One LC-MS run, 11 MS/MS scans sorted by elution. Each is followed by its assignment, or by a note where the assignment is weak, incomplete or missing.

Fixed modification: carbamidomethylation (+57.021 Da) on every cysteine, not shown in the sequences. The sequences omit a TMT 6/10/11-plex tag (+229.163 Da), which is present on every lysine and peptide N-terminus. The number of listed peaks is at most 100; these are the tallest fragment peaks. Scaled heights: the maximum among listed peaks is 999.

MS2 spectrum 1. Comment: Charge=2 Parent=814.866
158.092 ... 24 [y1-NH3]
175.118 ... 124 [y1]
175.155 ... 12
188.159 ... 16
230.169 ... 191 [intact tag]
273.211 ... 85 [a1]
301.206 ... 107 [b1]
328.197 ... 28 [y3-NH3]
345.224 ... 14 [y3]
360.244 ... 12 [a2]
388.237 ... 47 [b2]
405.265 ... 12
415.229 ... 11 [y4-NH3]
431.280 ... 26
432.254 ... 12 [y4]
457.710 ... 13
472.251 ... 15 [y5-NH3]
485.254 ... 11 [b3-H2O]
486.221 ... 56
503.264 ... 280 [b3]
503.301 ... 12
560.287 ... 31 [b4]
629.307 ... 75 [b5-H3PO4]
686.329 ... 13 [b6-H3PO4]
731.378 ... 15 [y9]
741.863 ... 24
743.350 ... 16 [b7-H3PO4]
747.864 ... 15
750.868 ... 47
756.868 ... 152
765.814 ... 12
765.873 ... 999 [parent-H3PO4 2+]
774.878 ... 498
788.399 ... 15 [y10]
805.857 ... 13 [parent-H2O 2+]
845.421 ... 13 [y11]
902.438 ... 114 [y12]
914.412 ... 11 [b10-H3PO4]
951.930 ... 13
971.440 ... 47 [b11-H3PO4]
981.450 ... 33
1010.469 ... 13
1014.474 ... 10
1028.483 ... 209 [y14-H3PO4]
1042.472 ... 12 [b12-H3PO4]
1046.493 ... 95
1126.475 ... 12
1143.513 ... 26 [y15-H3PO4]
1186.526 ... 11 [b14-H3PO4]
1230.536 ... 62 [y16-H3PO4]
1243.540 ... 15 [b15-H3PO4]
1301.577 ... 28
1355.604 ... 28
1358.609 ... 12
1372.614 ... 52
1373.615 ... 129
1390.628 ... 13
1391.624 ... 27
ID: ASDGS[Phospho]GGGGGGAGSGLR
Est. probability: 0.99
Intensity explained: 66%
Species: Chlamydomonas reinhardtii
Precursor neutral mass: 1627.717 Da

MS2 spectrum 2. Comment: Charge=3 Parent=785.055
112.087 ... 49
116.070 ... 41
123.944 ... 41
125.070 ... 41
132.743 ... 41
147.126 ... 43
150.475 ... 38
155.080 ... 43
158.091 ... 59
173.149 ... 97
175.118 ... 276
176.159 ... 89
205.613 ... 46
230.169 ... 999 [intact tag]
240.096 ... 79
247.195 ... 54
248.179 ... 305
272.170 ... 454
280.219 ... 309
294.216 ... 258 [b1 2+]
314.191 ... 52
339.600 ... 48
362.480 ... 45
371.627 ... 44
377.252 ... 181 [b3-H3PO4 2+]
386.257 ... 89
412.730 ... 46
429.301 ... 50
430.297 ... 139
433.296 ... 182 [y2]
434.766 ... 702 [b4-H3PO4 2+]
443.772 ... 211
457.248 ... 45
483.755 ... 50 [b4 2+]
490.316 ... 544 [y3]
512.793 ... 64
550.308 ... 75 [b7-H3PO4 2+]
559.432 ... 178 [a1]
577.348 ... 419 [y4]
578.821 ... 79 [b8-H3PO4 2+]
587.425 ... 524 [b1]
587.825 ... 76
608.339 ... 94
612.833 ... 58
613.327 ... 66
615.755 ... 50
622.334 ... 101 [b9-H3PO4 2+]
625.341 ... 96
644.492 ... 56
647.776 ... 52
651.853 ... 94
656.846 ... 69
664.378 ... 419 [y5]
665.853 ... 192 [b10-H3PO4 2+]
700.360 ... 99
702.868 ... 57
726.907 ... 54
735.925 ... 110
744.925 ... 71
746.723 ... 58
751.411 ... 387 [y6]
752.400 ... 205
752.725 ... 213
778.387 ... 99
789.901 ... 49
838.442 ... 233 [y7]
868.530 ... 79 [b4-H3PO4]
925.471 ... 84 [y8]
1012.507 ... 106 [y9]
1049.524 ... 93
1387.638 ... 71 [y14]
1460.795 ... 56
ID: KPS[Phospho]DSSGGSSSSSSSGGK
Est. probability: 0.90
Intensity explained: 55%
Species: Chlamydomonas reinhardtii
Precursor neutral mass: 2352.143 Da

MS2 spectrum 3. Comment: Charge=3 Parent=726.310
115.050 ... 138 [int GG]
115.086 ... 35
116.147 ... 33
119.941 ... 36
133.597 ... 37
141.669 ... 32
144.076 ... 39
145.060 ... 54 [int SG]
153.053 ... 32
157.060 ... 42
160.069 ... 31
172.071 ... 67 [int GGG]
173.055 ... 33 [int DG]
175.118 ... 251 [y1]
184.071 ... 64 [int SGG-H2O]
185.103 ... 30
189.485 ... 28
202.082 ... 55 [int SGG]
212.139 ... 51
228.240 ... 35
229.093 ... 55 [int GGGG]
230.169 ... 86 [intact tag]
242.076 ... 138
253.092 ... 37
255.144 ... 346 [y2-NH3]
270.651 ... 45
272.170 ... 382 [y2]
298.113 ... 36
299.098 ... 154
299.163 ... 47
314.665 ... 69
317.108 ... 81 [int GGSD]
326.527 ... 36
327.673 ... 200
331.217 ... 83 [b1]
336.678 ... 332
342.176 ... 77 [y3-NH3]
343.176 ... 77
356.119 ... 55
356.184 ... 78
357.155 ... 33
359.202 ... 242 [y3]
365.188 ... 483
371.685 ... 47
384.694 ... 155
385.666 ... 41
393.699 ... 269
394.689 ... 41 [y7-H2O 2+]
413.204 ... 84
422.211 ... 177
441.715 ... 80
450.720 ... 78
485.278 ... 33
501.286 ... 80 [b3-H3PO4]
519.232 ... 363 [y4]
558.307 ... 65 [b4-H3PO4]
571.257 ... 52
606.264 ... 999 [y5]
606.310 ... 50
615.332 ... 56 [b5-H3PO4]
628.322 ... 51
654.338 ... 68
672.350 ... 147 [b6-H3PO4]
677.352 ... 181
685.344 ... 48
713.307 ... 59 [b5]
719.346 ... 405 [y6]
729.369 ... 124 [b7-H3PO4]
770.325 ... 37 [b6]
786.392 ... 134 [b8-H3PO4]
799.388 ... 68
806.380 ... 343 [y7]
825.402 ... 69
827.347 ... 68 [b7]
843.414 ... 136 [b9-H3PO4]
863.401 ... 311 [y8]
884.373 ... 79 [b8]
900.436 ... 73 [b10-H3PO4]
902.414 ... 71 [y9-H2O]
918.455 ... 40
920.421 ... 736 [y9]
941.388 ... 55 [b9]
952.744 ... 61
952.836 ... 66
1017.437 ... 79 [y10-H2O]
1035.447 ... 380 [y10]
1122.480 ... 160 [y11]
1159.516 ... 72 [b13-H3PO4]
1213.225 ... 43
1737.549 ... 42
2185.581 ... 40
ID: TT[Phospho]SGGGGGGGGSDGGSLSCSPR
Est. probability: 0.50
Lower-ranked matches: TTS[Phospho]GGGGGGGGSDGGSLSCSPR (confidence 0.45)
The site of the modification is ambiguous.
Species: Chlamydomonas reinhardtii
Precursor neutral mass: 2175.908 Da

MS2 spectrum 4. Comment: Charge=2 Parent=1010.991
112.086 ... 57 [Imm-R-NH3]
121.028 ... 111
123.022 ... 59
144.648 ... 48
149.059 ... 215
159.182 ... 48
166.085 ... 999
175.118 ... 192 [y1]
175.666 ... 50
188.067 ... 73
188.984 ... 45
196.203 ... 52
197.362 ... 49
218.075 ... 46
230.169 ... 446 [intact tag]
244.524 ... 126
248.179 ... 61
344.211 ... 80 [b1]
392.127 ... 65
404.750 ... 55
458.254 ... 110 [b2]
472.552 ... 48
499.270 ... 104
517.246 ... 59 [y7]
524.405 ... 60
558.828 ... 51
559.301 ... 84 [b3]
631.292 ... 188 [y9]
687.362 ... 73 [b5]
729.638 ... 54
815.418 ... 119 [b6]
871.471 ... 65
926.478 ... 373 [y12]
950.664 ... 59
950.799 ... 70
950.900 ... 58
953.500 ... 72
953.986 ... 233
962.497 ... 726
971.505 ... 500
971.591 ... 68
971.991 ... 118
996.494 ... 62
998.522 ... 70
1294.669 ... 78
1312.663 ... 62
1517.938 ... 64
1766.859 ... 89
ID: NNTAGQLS[Phospho]PVVGGGGGGGGR
Est. probability: 0.90
Intensity explained: 27%
Species: Chlamydomonas reinhardtii
Precursor neutral mass: 2019.967 Da

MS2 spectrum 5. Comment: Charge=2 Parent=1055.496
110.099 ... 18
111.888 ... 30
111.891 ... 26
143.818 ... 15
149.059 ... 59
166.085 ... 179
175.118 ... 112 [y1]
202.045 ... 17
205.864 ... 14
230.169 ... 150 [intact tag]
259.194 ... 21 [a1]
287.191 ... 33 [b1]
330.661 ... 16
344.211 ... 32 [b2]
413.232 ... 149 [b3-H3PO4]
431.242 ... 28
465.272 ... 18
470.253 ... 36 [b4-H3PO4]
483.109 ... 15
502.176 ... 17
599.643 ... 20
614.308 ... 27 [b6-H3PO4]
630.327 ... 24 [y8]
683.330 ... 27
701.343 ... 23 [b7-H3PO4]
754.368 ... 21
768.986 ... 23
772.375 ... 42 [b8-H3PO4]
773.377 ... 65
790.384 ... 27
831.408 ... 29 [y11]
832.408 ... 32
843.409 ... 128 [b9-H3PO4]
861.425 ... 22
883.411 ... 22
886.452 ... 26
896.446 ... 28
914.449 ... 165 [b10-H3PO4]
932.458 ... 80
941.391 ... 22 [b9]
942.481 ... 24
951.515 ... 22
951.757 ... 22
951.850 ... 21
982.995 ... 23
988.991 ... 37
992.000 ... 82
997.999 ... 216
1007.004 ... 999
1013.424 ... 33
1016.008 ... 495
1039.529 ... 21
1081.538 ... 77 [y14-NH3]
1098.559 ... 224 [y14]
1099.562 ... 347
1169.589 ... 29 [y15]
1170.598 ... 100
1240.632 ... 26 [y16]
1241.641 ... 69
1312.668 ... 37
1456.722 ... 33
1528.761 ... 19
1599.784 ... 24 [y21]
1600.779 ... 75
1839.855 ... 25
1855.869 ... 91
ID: GGS[Phospho]GSGSAAAPGLGSGGGGGGGLR
Est. probability: 0.80
Lower-ranked matches: GGSGS[Phospho]GSAAAPGLGSGGGGGGGLR (confidence 0.10); GGSGSGS[Phospho]AAAPGLGSGGGGGGGLR (confidence 0.10)
The site of the modification is ambiguous.
Species: Chlamydomonas reinhardtii
Precursor neutral mass: 2108.977 Da

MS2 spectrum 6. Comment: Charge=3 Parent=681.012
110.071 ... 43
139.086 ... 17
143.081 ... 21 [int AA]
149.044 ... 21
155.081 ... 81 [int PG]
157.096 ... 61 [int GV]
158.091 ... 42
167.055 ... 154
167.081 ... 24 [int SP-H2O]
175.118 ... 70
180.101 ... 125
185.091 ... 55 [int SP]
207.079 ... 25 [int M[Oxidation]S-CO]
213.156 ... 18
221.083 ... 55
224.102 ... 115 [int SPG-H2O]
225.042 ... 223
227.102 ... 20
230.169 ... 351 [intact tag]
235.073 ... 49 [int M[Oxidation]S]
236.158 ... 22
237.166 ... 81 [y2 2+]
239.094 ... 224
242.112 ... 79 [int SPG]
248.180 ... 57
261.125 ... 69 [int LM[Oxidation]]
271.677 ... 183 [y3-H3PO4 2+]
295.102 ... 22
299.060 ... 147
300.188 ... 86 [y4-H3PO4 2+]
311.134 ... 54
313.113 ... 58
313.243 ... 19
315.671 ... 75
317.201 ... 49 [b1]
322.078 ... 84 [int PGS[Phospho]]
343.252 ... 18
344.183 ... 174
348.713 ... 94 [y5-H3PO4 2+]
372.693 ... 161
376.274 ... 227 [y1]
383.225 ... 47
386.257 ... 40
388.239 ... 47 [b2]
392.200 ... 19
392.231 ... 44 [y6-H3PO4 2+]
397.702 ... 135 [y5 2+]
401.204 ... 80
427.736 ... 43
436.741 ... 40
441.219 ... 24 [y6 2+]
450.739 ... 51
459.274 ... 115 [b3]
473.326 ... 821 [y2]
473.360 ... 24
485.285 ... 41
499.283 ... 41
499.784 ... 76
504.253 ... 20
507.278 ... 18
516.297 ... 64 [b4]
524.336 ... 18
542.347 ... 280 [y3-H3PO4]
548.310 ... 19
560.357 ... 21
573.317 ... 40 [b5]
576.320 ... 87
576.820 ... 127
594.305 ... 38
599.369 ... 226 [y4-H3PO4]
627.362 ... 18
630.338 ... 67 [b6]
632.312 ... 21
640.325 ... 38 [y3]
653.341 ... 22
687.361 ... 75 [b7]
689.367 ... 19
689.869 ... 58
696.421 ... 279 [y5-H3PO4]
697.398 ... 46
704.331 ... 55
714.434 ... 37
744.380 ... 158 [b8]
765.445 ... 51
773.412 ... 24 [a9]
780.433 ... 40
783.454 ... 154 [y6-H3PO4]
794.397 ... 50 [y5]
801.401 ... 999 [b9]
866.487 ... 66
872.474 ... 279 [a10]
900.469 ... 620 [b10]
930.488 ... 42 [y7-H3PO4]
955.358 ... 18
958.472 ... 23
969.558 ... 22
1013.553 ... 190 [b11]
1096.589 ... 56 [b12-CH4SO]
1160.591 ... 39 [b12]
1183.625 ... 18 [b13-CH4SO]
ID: SAAGGGGGGVLM[Oxidation]SPGS[Phospho]PK
Est. probability: 0.99
Intensity explained: 68%
Species: Chlamydomonas reinhardtii
Precursor neutral mass: 2040.014 Da

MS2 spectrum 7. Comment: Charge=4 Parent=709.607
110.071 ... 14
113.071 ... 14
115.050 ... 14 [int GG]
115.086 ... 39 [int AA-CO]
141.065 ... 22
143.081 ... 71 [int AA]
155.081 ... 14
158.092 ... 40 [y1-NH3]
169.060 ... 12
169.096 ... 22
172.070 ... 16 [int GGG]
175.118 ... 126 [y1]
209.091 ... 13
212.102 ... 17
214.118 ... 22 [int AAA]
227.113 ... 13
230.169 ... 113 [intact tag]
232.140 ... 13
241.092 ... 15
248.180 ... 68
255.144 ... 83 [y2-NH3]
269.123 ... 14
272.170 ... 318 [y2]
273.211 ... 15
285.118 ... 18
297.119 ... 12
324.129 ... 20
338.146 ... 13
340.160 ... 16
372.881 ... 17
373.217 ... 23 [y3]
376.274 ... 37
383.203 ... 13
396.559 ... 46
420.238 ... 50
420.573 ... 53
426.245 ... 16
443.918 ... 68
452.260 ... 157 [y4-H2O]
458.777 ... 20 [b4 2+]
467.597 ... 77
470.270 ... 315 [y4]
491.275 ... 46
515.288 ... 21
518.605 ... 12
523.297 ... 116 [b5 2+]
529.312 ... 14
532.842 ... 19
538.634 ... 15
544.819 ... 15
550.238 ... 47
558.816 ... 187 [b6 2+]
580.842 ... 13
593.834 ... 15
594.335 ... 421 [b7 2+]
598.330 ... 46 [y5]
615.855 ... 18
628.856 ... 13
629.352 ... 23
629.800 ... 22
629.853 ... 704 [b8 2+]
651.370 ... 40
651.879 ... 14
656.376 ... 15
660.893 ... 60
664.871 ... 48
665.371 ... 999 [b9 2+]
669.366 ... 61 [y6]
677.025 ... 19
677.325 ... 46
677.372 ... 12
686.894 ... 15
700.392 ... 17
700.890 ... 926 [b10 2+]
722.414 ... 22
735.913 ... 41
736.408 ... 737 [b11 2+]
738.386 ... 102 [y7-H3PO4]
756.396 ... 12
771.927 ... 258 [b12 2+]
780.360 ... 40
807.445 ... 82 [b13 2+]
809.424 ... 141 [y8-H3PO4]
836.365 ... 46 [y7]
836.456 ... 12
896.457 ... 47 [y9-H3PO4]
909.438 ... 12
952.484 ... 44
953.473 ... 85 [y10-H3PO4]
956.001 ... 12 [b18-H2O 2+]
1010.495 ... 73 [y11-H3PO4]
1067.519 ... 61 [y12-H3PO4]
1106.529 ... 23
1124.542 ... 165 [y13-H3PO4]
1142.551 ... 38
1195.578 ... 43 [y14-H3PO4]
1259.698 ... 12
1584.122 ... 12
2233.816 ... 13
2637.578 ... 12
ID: EAKEEAAAAAAAAGGGGSAS[Phospho]AQPTPR
Est. probability: 0.95
Lower-ranked matches: EAKEEAAAAAAAAGGGGS[Phospho]ASAQPTPR (confidence 0.05)
The site of the modification is ambiguous.
Intensity explained: 81%
Species: Chlamydomonas reinhardtii
Precursor neutral mass: 2834.399 Da

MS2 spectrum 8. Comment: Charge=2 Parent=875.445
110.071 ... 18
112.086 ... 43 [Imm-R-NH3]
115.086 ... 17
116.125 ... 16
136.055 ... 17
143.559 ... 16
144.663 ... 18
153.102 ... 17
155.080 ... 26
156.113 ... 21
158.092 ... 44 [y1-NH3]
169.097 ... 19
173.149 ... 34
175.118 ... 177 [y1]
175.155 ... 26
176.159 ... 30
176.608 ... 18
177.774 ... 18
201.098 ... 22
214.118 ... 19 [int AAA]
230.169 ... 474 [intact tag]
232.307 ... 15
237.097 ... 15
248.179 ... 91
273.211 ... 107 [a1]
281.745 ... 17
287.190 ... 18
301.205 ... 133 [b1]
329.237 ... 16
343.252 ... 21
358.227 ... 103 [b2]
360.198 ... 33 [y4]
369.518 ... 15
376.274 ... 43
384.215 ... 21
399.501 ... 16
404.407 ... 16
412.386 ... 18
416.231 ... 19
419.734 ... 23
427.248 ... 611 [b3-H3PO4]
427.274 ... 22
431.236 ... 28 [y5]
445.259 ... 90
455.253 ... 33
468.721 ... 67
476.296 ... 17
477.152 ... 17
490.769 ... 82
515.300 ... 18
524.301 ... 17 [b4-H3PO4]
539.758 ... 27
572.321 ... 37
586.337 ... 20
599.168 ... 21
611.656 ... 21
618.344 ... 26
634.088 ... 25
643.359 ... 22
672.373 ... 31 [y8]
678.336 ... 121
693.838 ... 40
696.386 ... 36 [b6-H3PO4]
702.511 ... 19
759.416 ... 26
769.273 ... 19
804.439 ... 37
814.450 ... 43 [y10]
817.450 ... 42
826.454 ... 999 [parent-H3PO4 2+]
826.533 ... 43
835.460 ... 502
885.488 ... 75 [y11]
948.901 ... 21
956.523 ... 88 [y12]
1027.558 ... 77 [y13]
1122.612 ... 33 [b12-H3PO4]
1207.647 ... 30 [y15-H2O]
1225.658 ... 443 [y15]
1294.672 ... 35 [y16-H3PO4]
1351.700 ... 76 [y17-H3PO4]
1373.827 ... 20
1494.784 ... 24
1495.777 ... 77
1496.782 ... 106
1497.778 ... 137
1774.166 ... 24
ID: AGS[Phospho]PTAAAAAAAVAAGGR
Est. probability: 0.98
Intensity explained: 60%
Species: Chlamydomonas reinhardtii
Precursor neutral mass: 1748.875 Da

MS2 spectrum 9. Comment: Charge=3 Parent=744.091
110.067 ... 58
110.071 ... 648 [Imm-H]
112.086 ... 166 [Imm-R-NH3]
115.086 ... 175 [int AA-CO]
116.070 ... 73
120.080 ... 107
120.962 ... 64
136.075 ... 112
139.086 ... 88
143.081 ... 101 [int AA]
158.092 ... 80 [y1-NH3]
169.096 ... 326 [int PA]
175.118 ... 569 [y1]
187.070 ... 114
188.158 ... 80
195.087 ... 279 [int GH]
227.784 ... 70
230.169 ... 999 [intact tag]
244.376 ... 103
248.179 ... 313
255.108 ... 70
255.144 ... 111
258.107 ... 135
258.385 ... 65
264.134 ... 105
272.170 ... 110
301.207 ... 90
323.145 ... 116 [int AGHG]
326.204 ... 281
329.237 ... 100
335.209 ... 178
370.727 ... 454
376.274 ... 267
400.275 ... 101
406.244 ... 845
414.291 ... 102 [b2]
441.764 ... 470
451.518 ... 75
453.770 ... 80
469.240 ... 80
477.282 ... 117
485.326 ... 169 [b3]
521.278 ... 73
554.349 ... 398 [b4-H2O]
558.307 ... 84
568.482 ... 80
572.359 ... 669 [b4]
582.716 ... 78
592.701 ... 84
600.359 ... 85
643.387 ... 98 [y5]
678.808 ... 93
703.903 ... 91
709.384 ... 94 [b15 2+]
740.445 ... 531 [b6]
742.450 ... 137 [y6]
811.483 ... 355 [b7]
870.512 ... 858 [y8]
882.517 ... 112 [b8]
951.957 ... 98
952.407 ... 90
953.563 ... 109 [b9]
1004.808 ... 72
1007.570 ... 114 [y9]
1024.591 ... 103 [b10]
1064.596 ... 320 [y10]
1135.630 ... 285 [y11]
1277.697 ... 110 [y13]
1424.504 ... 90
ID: LAASPAAAAAAAGHGAVVQLQR
Est. probability: 0.99
Intensity explained: 58%
Species: Chlamydomonas reinhardtii
Precursor neutral mass: 2229.251 Da

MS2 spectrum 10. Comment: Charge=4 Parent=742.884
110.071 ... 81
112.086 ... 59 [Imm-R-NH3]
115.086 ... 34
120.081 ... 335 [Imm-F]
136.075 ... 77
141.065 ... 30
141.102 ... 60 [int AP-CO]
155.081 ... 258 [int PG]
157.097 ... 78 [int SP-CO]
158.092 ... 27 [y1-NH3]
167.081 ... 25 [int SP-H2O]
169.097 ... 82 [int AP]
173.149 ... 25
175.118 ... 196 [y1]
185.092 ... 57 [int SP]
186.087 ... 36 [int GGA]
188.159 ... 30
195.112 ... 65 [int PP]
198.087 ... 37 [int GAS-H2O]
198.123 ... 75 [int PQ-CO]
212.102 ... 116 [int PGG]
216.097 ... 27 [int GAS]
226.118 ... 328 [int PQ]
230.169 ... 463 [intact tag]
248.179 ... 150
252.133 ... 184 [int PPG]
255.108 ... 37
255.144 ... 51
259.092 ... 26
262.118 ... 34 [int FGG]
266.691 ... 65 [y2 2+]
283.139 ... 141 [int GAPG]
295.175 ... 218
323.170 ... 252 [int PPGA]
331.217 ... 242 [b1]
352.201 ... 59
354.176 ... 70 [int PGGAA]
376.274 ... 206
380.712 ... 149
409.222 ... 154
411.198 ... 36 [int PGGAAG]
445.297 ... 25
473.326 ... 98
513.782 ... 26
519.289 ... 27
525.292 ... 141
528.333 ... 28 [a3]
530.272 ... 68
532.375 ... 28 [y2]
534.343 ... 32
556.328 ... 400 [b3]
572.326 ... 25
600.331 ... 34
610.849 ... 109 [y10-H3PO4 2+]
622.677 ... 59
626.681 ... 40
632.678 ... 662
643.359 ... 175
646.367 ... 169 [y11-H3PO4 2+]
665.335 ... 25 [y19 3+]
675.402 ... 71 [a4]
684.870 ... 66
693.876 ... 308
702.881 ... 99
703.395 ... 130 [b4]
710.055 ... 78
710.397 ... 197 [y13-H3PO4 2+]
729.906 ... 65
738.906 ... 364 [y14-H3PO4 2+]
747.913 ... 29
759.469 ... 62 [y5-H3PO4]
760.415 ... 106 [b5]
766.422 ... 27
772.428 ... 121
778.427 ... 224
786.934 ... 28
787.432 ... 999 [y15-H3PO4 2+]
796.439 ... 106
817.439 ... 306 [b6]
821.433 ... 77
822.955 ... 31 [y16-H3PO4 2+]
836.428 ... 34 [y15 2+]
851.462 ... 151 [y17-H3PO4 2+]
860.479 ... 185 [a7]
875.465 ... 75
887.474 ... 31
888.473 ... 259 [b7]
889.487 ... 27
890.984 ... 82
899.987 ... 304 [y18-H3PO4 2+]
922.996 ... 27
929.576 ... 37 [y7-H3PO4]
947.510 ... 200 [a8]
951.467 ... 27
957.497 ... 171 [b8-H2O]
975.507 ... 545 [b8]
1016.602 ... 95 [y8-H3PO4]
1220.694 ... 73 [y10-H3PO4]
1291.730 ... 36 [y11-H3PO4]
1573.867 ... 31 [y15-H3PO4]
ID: TPQFGGASPPGAPGGAAGFSGLASS[Phospho]KR
Est. probability: 0.50
Lower-ranked matches: TPQFGGASPPGAPGGAAGFSGLAS[Phospho]SKR (confidence 0.45)
The site of the modification is ambiguous.
Species: Chlamydomonas reinhardtii
Precursor neutral mass: 2967.507 Da

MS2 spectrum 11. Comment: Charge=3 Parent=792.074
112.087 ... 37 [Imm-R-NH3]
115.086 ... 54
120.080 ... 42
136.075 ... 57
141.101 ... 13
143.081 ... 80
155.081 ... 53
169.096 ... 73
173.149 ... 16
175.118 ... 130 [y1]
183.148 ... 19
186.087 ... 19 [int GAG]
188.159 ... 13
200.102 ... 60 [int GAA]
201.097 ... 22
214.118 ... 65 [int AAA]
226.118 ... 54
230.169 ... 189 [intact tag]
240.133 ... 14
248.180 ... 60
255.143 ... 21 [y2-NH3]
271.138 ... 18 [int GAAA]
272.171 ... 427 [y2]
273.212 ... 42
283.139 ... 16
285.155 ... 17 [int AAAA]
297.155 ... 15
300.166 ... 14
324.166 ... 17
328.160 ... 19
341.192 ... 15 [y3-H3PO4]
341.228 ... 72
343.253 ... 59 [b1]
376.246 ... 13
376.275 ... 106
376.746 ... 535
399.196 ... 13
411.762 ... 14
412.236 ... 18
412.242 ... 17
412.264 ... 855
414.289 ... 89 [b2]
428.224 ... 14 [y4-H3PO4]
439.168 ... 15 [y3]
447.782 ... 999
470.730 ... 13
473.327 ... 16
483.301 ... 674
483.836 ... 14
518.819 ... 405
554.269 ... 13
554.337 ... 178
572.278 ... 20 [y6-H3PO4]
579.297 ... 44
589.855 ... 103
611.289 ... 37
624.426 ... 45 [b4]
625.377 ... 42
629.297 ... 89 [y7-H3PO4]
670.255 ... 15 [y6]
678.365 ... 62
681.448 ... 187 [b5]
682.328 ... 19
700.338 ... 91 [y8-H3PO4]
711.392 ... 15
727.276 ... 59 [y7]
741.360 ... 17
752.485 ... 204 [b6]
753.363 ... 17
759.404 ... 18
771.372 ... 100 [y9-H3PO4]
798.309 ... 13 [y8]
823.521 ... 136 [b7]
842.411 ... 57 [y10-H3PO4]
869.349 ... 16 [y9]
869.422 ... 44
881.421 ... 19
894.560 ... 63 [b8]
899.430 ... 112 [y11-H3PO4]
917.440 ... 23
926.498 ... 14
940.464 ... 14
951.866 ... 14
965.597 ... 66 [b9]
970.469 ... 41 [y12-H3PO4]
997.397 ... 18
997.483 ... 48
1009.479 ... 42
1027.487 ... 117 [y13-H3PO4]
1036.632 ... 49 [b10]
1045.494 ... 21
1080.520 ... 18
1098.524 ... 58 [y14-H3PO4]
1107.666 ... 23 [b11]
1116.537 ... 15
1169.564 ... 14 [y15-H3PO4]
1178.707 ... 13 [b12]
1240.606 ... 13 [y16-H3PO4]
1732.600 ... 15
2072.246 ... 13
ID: LAPLGAAAAAAAAGAGAAAGSGSS[Phospho]PR
Est. probability: 0.98
Intensity explained: 34%
Species: Chlamydomonas reinhardtii
Precursor neutral mass: 2373.200 Da

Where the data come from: The sample was obtained from Chlamydomonas reinhardtii. Experimental condition: method: TMT 6-plex, Q Exactive Plus. Digested with trypsin. Fragment ions were generated by HCD.